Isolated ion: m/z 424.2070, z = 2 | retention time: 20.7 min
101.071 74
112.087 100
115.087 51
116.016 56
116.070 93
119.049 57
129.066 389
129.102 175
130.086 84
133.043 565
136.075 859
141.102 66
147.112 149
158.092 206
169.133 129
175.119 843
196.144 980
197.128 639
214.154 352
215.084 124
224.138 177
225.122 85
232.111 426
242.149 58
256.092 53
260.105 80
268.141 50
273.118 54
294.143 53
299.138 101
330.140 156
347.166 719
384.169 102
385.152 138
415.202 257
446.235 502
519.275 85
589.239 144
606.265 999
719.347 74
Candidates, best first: {"QIC[Carbamidomethyl]VGDR": 0.99}
Modifications: carbamidomethylation on C3
Formula: C33H58N12O12S
Precursor mass error: -2.8 ppm
Cleavages seen: 5 of 6
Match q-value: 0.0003
From protein: Cathepsin G (CTSG, P08311)
Organism: Homo sapiens
Interpreted peaks:
a1	101.07
R-NH3 immonium	112.09
C(cam) immonium	133.04
y1-NH3	158.09
y1	175.12
a2	214.15
b2-H2O	224.14
b2-NH3	225.12
int(C[Carbamidomethyl]V-CO)	232.11
b2	242.15
int(C[Carbamidomethyl]V)	260.11
y2-NH3	273.12
y3-NH3	330.14
y3	347.17
b3-H2O	384.17
b3-NH3	385.15
p-H2O++	415.20
y4	446.24
y5-NH3	589.24
y5	606.27
y6	719.35

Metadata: Organisms in this study: Mycobacterium tuberculosis and Homo sapiens. The sample: extract: FASP tryptic digest. enzyme=trypsin. Instrument: Q Exactive, HCD.